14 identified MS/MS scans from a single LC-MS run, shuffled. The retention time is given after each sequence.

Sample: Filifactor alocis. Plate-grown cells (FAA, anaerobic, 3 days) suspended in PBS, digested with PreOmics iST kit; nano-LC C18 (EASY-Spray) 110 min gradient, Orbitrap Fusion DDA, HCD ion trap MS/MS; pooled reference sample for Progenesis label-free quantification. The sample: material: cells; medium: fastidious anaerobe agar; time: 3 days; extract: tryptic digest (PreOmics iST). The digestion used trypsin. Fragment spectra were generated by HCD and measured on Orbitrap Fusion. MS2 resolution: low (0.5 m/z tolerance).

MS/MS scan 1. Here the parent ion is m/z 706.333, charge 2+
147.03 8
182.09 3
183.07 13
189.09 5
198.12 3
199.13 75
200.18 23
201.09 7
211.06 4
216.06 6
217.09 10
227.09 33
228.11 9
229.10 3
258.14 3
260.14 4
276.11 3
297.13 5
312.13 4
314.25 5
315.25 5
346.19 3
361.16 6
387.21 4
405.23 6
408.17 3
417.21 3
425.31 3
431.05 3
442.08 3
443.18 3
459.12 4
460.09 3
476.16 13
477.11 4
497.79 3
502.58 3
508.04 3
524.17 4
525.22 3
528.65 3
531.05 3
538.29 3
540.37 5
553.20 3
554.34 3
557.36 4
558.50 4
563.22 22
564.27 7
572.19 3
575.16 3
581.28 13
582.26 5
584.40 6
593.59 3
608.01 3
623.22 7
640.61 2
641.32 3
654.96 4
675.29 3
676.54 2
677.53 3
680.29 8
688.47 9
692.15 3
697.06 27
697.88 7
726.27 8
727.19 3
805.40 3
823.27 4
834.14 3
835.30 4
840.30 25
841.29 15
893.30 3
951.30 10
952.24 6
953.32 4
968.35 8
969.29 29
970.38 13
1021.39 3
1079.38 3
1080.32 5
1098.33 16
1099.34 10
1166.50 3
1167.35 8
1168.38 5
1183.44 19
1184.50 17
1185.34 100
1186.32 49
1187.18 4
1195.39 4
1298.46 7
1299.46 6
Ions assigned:
mz,ion
147.03,y1 +K
276.11,y2 +E
405.23,y3 +E
476.16,y4 +A
563.22,y5 +S
726.27,y6 +Y
840.30,y7 +N
969.29,y8 +E
1098.33,y9 +E
1185.34,y10 +S
1298.46,y11 +L
227.09,b2 +LL
314.25,b3 +S
572.19,b5 +EE
258.14,y2-H2O
387.21,y3-H2O
459.12,y4-NH3
823.27,y7-NH3
951.30,y8-H2O
1080.32,y9-H2O
1167.35,y10-H2O
199.13,a2
697.06,parent-H2O++
477.11,y4 M+1
564.27,y5 M+1
727.19,y6 M+1
841.29,y7 M+1
970.38,y8 M+1
1099.34,y9 M+1
1186.32,y10 M+1
1299.46,y11 M+1
Best hit: LLSEENYSAEEK
Reliability: near certain
Could also be: none in contention
RT: 42.8 min

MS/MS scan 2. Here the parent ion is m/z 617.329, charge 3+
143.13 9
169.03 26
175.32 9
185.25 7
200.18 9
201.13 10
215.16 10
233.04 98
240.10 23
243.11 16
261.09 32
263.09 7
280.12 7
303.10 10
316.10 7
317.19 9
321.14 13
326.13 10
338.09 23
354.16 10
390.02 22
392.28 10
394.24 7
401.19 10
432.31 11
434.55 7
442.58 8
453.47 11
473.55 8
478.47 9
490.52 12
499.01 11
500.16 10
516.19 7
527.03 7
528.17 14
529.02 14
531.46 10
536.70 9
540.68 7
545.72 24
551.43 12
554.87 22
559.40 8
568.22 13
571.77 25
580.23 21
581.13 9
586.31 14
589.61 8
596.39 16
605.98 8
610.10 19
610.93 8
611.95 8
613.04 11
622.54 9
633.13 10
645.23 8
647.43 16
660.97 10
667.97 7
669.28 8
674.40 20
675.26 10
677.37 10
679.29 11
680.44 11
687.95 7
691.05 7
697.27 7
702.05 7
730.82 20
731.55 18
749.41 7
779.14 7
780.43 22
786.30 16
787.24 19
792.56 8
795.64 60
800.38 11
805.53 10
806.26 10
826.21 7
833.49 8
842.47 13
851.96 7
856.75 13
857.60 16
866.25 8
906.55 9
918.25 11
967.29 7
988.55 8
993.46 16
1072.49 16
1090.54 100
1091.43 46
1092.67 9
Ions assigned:
mz,ion
338.09,y2 +YR
580.23,y4 +LE
679.29,y5 +V
780.43,y6 +T
993.46,y8 +NV
1090.54,y9 +P
545.72,y9++
674.40,y11++ +EK
730.82,y12++ +I
795.64,y13++ +E
851.96,y14++ +I
261.09,b2 +M[Oxidation]I
390.02,b3 +E
586.31,b10++
321.14,y2-NH3
233.04,a2
581.13,y4 M+1
1091.43,y9 M+1
Best hit: M[Oxidation]IEIEKPNVTVLEYR
Reliability: near certain
Could also be: none in contention
RT: 67.2 min

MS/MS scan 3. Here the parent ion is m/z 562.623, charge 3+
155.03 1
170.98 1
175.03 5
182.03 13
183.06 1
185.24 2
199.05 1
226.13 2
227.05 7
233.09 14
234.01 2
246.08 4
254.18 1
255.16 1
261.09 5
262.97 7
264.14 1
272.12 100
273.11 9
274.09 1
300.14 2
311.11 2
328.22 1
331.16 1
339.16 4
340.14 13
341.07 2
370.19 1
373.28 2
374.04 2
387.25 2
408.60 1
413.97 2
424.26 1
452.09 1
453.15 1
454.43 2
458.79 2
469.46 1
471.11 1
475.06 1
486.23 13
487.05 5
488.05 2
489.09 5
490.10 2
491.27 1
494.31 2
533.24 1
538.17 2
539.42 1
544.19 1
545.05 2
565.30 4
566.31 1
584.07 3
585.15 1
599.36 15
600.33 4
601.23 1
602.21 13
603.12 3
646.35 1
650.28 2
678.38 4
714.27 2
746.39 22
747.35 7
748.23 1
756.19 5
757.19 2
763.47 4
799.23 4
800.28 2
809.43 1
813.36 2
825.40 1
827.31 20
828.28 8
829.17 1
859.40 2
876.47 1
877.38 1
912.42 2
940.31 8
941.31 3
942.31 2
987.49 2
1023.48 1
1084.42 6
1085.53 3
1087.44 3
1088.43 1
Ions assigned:
mz,ion
175.03,y1 +R
272.12,y2 +P
387.25,y3 +D
486.23,y4 +V
746.39,y6 +FI
859.40,y7 +I
1084.42,y10 +PGA
262.97,b2 +DM[Oxidation]
489.09,b4 +PE
602.21,b5 +L
756.19,b7 +PG
827.31,b8 +A
940.31,b9 +I
1087.44,b10 +F
599.36,y5 or y11++
487.05,y4 M+1
490.10,b4 M+1
603.12,b5 M+1
757.19,b7 M+1
828.28,b8 M+1
941.31,b9 M+1
1085.53,y10 M+1
1088.43,b10 M+1
Best hit: DM[Oxidation]PELPGAIFIVDPR
Reliability: near certain
Could also be: none in contention
RT: 99.2 min

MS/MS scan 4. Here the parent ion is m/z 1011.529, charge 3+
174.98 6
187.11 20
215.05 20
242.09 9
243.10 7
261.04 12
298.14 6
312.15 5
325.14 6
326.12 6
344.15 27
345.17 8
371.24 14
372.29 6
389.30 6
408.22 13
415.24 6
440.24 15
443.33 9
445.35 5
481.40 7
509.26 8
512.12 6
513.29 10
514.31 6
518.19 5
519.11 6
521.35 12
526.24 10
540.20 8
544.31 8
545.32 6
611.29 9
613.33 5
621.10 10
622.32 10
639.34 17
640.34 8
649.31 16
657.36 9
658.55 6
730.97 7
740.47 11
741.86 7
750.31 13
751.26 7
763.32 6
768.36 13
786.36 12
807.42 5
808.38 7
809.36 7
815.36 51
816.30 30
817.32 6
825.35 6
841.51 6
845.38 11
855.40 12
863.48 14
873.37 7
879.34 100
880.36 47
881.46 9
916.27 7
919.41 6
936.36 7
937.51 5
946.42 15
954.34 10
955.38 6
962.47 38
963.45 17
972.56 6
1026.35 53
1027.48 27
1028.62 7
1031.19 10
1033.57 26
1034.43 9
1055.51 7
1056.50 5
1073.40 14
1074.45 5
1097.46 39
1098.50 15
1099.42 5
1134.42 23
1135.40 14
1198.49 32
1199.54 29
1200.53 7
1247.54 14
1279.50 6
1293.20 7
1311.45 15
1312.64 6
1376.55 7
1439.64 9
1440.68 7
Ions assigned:
mz,ion
174.98,y1 +R
371.24,y3 +PV
518.19,y4 +M[Oxidation]
879.34,y7 +PTY
440.24,y7++
1026.35,y8 +F
1097.46,y9 +A
1198.49,y10 +T
1311.45,y11 +L
1439.64,y12 +Q
1031.19,y17++
215.05,b2 +TL
344.15,b3 +E
443.33,b4 +V
544.31,b5 +T
657.36,b6 +L
786.36,b7 +E
873.37,b8 +S
972.56,b9 +V
1073.40,b10 +T
326.12,b3-H2O
526.24,b5-H2O
639.34,b6-H2O
855.40,b8-H2O
954.34,b9-H2O
1055.51,b10-H2O
187.11,a2
845.38,a8
640.34,b6-H2O M+1
880.36,y7 M+1
955.38,b9-H2O M+1
1027.48,y8 M+1
1056.50,b10-H2O M+1
1074.45,b10 M+1
1098.50,y9 M+1
1199.54,y10 M+1
1312.64,y11 M+1
1440.68,y12 M+1
Best hit: TLEVTLESVTPYFLQLTAFPTYM[Oxidation]PVR
Reliability: near certain
Could also be: none in contention
RT: 107.9 min

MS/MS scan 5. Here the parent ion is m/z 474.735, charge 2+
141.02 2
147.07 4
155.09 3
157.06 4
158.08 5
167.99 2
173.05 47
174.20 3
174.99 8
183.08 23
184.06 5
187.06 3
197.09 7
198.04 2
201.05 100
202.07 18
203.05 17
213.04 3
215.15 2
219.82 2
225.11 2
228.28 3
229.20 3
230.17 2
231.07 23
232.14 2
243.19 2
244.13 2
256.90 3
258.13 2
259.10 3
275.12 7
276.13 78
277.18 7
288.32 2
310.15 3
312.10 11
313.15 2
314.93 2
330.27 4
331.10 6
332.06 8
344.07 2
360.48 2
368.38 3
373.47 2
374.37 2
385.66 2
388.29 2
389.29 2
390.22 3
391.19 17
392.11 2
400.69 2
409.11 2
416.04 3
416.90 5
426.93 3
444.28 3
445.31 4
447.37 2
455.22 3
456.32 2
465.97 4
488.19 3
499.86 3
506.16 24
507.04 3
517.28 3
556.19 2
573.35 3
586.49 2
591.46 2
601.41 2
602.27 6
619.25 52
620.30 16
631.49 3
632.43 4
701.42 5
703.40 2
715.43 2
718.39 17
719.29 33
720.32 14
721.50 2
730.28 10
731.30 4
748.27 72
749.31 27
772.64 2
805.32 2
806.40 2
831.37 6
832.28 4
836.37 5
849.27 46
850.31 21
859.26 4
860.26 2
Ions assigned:
mz,ion
174.99,y1 +R
276.13,y2 +T
391.19,y3 +D
506.16,y4 +D
619.25,y5 +L
748.27,y6 +E
849.27,y7 +T
201.05,b2 +VT
157.06,y1-H2O
259.10,y2-NH3
488.19,y4-H2O
730.28,y6-H2O
831.37,y7-H2O
183.08,b2-H2O
312.10,b3-H2O
173.05,a2
392.11,y3 M+1
507.04,y4 M+1
620.30,y5 M+1
749.31,y6 M+1
850.31,y7 M+1
Best hit: VTELDDTR
Reliability: near certain
Could also be: none in contention
RT: 28.5 min

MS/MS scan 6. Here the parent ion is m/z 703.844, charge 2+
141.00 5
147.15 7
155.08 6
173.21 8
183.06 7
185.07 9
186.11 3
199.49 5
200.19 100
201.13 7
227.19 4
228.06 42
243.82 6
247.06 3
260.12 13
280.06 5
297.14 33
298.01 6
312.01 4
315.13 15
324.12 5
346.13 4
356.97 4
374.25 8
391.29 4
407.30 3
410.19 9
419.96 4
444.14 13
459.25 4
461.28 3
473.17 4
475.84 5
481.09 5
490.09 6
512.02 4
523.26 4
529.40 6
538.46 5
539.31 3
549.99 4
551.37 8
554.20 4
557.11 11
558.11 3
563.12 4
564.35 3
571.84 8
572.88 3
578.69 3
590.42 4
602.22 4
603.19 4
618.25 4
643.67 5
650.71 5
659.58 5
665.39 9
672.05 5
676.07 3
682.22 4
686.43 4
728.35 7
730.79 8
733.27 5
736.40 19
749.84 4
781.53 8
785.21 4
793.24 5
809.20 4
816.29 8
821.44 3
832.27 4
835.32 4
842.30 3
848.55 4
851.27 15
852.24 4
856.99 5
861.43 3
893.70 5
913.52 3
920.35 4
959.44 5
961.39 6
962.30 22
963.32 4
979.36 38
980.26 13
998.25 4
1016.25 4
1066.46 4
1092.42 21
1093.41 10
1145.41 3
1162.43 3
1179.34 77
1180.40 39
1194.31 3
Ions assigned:
mz,ion
147.15,y1 +K
260.12,y2 +L
391.29,y3 +M
551.37,y4 +C[Carbamidomethyl]
665.39,y5 +N
736.40,y6 +A
851.27,y7 +D
979.36,y8 +Q
1092.42,y9 +I
1179.34,y10 +S
228.06,b2 +NI
315.13,b3 +S
961.39,y8-H2O
962.30,y8-NH3
1162.43,y10-NH3
297.14,b3-H2O
410.19,b4-H2O
200.19,a2
852.24,y7 M+1
963.32,y8-NH3 M+1
980.26,y8 M+1
1093.41,y9 M+1
1180.40,y10 M+1
Best hit: NISIQDANC[Carbamidomethyl]MLK
Reliability: near certain
Could also be: none in contention
RT: 64.0 min

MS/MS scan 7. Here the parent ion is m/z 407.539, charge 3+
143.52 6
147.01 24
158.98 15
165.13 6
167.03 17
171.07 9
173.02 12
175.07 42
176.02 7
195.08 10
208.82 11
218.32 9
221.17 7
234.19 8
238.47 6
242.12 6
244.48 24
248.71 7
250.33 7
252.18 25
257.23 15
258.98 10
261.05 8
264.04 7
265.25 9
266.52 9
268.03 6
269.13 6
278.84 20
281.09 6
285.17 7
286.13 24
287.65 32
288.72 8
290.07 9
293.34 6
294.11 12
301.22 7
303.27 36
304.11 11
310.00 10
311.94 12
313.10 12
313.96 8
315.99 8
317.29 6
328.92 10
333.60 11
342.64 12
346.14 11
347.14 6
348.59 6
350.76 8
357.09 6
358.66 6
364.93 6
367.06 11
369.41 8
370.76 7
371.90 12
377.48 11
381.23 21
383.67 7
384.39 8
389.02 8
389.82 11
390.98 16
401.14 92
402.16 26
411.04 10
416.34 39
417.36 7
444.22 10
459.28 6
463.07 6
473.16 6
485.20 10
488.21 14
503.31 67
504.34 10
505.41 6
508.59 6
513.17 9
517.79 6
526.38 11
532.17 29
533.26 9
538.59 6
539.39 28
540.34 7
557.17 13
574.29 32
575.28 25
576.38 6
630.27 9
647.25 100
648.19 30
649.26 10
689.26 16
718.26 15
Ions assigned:
mz,ion
175.07,y1 +R
303.27,y2 +K
416.34,y3 +L
503.31,y4 +S
574.29,y5 +A
287.65,y5++
286.13,b2 +RE
401.14,b3 +D
532.17,b4 +M
647.25,b5 +D
718.26,b6 +A
285.17,y2-H2O
402.16,b3 M+1
417.36,y3 M+1
504.34,y4 M+1
533.26,b4 M+1
648.19,b5 M+1
Best hit: REDMDASLKR
Reliability: near certain
Could also be: none in contention
RT: 20.2 min

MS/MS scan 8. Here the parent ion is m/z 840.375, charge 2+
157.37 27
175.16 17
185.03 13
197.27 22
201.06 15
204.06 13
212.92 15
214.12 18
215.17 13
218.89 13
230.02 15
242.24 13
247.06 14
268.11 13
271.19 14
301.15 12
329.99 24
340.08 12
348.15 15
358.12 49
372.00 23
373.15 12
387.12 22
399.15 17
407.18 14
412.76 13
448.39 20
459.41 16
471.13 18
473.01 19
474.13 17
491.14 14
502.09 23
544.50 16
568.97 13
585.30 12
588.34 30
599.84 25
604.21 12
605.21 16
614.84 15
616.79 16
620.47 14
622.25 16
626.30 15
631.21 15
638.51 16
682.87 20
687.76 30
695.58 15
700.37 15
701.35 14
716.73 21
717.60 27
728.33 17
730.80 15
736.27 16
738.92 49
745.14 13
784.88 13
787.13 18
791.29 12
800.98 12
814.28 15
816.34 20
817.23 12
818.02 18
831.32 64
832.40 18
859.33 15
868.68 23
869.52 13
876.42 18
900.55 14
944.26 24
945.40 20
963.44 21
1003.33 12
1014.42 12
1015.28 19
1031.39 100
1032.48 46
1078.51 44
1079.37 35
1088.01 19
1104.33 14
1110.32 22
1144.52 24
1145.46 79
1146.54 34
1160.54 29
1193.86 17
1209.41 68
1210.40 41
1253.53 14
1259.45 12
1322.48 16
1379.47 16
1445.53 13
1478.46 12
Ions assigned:
mz,ion
175.16,y1 +R
588.34,y5
816.34,y7 +DI
963.44,y8 +M[Oxidation]
1078.51,y9 +D
1209.41,y10 +M
230.02,b2 +DN
358.12,b3 +Q
471.13,b4 +I
271.19,y2-NH3
340.08,b3-H2O
585.30,b5-NH3
700.37,b6-NH3
831.32,parent-H2O++
817.23,y7 M+1
1079.37,y9 M+1
1210.40,y10 M+1
Best hit: DNQIMDM[Oxidation]DINDALR
Reliability: near certain
Could also be: none in contention
RT: 75.0 min

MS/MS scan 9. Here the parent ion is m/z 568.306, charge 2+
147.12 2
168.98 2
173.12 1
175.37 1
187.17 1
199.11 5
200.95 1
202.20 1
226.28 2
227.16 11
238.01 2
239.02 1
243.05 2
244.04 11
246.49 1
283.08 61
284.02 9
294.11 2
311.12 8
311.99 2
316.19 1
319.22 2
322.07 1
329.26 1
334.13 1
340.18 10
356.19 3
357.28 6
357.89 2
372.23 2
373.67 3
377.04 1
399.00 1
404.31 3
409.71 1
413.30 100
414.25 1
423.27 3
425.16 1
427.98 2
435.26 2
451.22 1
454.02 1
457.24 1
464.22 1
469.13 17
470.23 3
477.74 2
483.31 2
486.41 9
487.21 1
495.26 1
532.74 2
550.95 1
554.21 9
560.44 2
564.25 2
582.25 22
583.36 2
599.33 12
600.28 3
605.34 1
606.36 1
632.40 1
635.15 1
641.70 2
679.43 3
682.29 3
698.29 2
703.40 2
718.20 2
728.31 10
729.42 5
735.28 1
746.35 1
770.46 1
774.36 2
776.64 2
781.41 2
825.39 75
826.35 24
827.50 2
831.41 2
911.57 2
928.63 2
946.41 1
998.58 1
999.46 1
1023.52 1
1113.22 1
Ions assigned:
mz,ion
147.12,y1 +K
244.04,y2 +P
357.28,y3 +L
486.41,y4 +E
599.33,y5 +L
728.31,y6 +E
825.39,y7 +P
413.30,y7++
311.12,b2 +YF
227.16,y2-NH3
340.18,y3-NH3
469.13,y4-NH3
582.25,y5-NH3
404.31,y7-H2O++
283.08,a2
470.23,y4-NH3 M+1
487.21,y4 M+1
583.36,y5-NH3 M+1
600.28,y5 M+1
729.42,y6 M+1
826.35,y7 M+1
Best hit: YFPELELPK
Reliability: near certain
Could also be: none in contention
RT: 78.6 min

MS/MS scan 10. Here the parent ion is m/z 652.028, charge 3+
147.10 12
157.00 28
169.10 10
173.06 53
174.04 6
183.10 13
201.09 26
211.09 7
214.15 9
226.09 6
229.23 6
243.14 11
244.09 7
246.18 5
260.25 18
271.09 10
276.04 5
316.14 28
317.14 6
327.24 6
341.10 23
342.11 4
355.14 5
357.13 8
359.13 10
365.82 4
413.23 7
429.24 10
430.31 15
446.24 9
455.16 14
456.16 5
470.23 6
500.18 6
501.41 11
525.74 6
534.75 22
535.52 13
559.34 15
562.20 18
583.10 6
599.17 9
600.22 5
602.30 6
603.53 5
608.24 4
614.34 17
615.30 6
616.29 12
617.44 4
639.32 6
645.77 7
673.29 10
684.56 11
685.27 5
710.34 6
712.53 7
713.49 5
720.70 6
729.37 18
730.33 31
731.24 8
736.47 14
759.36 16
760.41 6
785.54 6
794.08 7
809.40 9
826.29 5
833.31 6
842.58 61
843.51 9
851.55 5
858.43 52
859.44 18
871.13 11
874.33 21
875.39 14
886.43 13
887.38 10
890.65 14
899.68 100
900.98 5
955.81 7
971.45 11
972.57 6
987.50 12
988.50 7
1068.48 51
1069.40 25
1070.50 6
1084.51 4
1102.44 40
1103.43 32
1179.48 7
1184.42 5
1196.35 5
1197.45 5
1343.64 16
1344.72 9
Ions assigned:
mz,ion
147.10,y1 +K
260.25,y2 +L
359.13,y3 +V
430.31,y4 +A
501.41,y5 +A
614.34,y6 +L
729.37,y7 +D
858.43,y8 +E
971.45,y9 +L
1068.48,y10 +P
534.75,y10++
1343.64,y12 +FQ
736.47,y13++ +K
794.08,y14++ +D
842.58,y15++ +P
562.20,y15+++
871.13,y16++ +G
899.68,y17++ +G
157.00,b2 +GV
214.15,b3 +G
271.09,b4 +G
886.43,b9
341.10,y3-H2O
413.23,y4-NH3
525.74,y10-H2O++
455.16,a6
730.33,a8
615.30,y6 M+1
859.44,y8 M+1
972.57,y9 M+1
1069.40,y10 M+1
1344.72,y12 M+1
Best hit: GVGGPDKFQPLEDLAAVLK
Reliability: near certain
Could also be: none in contention
RT: 94.5 min

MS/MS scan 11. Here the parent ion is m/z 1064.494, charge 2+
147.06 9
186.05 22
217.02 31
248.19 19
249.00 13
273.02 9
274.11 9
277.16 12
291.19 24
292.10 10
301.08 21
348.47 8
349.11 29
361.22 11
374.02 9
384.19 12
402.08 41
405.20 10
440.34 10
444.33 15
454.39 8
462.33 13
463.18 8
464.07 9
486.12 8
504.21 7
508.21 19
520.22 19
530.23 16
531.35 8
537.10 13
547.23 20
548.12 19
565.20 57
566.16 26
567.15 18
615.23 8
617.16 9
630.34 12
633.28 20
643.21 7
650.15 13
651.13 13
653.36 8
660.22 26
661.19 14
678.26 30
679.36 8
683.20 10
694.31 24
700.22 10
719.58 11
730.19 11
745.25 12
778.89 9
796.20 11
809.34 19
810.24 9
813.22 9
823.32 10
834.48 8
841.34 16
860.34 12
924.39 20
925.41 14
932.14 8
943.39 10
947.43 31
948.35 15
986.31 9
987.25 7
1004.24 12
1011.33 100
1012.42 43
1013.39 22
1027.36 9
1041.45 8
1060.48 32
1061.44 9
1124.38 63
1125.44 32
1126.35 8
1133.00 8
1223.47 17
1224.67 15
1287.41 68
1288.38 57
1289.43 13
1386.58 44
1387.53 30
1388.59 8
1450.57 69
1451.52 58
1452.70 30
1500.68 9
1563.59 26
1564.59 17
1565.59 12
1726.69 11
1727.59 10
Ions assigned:
mz,ion
147.06,y1 +K
248.19,y2 +T
361.22,y3 +I
508.21,y4 +M[Oxidation]
694.31,y6 +SV
809.34,y7 +D
924.39,y8 +D
1011.33,y9 +S
1124.38,y10 +I
1287.41,y11 +Y
1450.57,y12 +Y
1563.59,y13 +I
1726.69,y14 +Y
217.02,b2 +TD
274.11,b3 +G
402.08,b4 +Q
565.20,b5 +Y
678.26,b6 +I
841.34,b7 +Y
1004.24,b8 +Y
947.43,y16-H2O++
660.22,b6-H2O
823.32,b7-H2O
986.31,b8-H2O
374.02,a4
537.10,a5
650.15,a6
813.22,a7
566.16,b5 M+1
679.36,b6 M+1
810.24,y7 M+1
925.41,y8 M+1
1012.42,y9 M+1
1125.44,y10 M+1
1288.38,y11 M+1
1451.52,y12 M+1
1564.59,y13 M+1
1727.59,y14 M+1
Best hit: TDGQYIYYISDDSVM[Oxidation]ITK
Reliability: near certain
Could also be: none in contention
RT: 80.7 min

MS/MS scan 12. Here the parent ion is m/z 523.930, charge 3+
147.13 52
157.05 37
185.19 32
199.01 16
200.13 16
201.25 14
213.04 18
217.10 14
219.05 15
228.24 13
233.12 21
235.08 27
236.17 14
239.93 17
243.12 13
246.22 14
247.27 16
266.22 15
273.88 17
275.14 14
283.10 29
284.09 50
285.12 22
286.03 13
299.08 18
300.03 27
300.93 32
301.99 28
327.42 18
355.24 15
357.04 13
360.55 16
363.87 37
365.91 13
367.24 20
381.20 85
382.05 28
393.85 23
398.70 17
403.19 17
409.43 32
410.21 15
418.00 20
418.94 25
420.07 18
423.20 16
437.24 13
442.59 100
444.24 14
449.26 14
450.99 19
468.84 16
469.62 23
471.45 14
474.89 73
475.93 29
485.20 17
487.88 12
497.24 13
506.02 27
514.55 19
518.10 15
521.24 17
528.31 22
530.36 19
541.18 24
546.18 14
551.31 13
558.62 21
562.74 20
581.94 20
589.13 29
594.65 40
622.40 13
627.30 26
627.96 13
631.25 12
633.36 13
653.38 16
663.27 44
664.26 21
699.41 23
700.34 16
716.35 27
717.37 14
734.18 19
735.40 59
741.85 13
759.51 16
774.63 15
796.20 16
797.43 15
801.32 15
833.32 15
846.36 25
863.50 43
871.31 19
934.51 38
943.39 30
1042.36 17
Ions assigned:
mz,ion
147.13,y1 +K
284.09,y2 +H
381.20,y3 +P
528.31,y4 +F
627.30,y5 +V
622.40,y10++
228.24,b3++ +YYK
699.41,b5 +DE
796.20,b6 +P
398.70,b6++
943.39,b7 +F
1042.36,b8 +V
437.24,b3-H2O
299.08,a2
518.10,parent-H2O+++
382.05,y3 M+1
Best hit: YYKDEPFVFPHK
Reliability: near certain
Could also be: none in contention
RT: 52.6 min

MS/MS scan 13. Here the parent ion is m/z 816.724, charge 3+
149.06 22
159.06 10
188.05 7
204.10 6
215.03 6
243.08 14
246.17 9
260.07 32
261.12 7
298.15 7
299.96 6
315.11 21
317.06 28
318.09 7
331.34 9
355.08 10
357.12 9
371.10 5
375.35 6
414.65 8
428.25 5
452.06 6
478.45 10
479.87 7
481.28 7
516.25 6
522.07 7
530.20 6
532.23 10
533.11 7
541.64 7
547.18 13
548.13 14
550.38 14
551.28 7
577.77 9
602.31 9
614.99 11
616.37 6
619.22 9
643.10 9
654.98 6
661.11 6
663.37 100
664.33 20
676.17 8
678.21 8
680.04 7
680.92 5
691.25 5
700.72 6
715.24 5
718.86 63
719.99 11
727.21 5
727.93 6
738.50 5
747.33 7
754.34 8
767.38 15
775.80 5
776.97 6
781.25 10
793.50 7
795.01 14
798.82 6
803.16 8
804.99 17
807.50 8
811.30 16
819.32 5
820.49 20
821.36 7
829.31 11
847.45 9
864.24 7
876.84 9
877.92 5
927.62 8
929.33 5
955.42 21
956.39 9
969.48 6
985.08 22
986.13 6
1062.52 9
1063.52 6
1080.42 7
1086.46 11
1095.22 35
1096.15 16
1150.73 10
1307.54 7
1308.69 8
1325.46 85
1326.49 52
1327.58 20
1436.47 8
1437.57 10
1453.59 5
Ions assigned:
mz,ion
246.17,y2 +VK
188.05,y3++ +E
547.18,y5 +AT
747.33,y7 +SI
955.42,y9 +HA
478.45,y9++
614.99,y12++ +GTD
1325.46,y13 +P
663.37,y13++
1453.59,y14 +Q
727.21,y14++
820.49,y15++ +W
876.84,y16++ +L
927.62,y17++ +T
985.08,y18++ +D
1095.22,y20++ +GY
260.07,b2 +MQ
317.06,b3 +G
357.12,y3-H2O
530.20,y5-NH3
1307.54,y13-H2O
243.08,b2-NH3
678.21,b6-H2O
781.25,a7
718.86,y14-NH3++ or y14-H2O++
1086.46,y20-NH3++ or y20-H2O++
159.06,imm(W)
956.39,y9 M+1
1326.49,y13 M+1
Best hit: MQGYDTLWQPGTDHASIATEVK
Reliability: near certain
Could also be: none in contention
RT: 70.9 min

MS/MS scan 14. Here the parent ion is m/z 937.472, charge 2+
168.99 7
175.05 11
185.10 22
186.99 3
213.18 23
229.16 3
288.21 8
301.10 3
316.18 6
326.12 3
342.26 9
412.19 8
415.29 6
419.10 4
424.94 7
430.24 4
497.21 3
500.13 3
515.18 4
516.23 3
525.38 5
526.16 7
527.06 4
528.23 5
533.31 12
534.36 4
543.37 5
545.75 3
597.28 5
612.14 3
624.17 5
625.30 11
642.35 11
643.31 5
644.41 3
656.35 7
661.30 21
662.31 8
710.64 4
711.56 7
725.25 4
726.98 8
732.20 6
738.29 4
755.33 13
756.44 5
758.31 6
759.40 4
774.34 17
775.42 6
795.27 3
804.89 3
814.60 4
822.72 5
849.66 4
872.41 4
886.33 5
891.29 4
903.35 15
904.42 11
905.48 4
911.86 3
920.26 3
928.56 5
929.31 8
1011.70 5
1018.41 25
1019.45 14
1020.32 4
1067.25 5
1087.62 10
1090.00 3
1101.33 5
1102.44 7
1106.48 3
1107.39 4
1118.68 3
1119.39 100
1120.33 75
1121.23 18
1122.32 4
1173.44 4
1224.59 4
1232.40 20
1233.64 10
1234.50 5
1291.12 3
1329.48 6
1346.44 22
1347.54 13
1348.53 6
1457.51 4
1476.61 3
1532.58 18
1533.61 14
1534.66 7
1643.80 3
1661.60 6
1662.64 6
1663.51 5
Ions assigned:
mz,ion
175.05,y1 +R
288.21,y2 +I
419.10,y3 +M
533.31,y4 +N
661.30,y5 +Q
774.34,y6 +I
903.35,y7 +E
1018.41,y8 +D
1119.39,y9 +T
1232.40,y10 +I
1346.44,y11 +N
1532.58,y13 +GE
1661.60,y14 +E
213.18,b2 +VL
342.26,b3 +E
528.23,b5 +GE
642.35,b6 +N
755.33,b7 +I
515.18,y4-H2O
886.33,y7-NH3
1102.44,y9-NH3
1329.48,y11-NH3
1643.80,y14-H2O
624.17,b6-H2O
625.30,b6-NH3
185.10,a2
500.13,a5
929.31,parent-NH3++
534.36,y4 M+1
662.31,y5 M+1
775.42,y6 M+1
904.42,y7 M+1
1019.45,y8 M+1
1120.33,y9 M+1
1347.54,y11 M+1
1533.61,y13 M+1
1662.64,y14 M+1
Best hit: VLEGENITDEIQNMIR
Reliability: near certain
Could also be: none in contention
RT: 92.6 min